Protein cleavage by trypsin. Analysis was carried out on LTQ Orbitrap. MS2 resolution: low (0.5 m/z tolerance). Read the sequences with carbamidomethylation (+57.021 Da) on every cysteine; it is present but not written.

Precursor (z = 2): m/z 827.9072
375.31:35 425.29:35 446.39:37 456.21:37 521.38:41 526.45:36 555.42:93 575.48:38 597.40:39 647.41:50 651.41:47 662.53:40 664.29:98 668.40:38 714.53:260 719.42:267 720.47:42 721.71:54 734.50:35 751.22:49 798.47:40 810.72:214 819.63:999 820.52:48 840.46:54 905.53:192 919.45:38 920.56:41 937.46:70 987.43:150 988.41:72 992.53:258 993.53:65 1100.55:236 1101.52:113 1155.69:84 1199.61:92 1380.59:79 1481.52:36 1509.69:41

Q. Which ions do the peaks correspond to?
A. 425.29: y3+ +YDK; 526.45: y4+ +T; 597.40: y5+ +A; 840.46: y7+ +DQ; 987.43: y8+ +F; 1100.55: y9+ +L; 1199.61: y10+ +V; 664.29: y11++ +Q; 456.21: b4+; 555.42: b5+ +V; 668.40: b6+ +L; 651.41: b6-NH3+; 798.47: b7-NH3+; 988.41: y8+ 13C; 1101.52: y9+ 13C

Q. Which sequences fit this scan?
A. VNNQVLFDQATYDK 99%

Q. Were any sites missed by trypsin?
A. Zero.